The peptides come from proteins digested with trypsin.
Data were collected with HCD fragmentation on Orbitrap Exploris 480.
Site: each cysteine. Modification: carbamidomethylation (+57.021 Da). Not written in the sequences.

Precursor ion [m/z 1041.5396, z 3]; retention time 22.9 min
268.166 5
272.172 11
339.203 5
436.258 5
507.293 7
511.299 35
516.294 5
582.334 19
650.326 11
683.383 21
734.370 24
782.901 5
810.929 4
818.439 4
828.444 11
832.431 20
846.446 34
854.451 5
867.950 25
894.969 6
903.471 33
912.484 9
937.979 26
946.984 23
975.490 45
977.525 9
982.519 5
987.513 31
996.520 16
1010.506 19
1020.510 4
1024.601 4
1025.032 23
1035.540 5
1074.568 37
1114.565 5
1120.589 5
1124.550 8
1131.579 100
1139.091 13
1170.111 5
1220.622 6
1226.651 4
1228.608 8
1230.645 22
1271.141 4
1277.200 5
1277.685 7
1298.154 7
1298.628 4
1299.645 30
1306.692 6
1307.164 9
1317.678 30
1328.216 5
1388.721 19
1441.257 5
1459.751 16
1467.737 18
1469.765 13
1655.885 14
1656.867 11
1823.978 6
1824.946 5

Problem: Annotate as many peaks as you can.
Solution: 272.172 = y2 +PR | 511.299 = y5 +PAA | 582.334 = y6 +A | 683.383 = y7 +T | 846.446 = y8 +Y | 975.490 = y9 +E | 1074.568 = y10 +V | 1131.579 = y11 +G | 1230.645 = y12 +V | 1317.678 = y13 +S | 1388.721 = y14 +A | 1459.751 = y15 +A | 1655.885 = y17 +PV | 828.444 = y17²⁺ | 1823.978 = y19 +PA | 912.484 = y19²⁺ | 1120.589 = y23²⁺ | 1170.111 = y24²⁺ +V | 1226.651 = y25²⁺ +I | 1020.510 = b10 | 1228.608 = b12 +HA | 1299.645 = b13 +A | 650.326 = b13²⁺ | 1467.737 = b15 +PA | 734.370 = b15²⁺ | 782.901 = b16²⁺ +P | 832.431 = b17²⁺ +V | 867.950 = b18²⁺ +A | 903.471 = b19²⁺ +A | 946.984 = b20²⁺ +S | 996.520 = b21²⁺ +V | 1025.032 = b22²⁺ +G | 1139.091 = b24²⁺ +VE | 1220.622 = b25²⁺ +Y | 1271.141 = b26²⁺ +T | 1114.565 = y11-NH3 | 937.979 = b20-H2O²⁺ | 987.513 = b21-H2O²⁺ | 1298.154 = b27-NH3²⁺ | 1035.540 = p-H2O³⁺ | 268.166 = internal-APV | 339.203 = internal-APVA | 436.258 = internal-PAPVA | 507.293 = internal-PAPVAA

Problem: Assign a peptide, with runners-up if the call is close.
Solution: GQGPETTIVHHAAPAPVAASVGVEYTAPAAPR
Confidence: secure

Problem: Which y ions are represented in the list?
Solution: y2, y5, y6, y7, y8, y9, y10, y11, y12, y13, y14, y15, y17, y19, y23, y24 and y25.

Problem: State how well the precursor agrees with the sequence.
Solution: Theoretical m/z = 1041.5388, thus error = +0.8 ppm.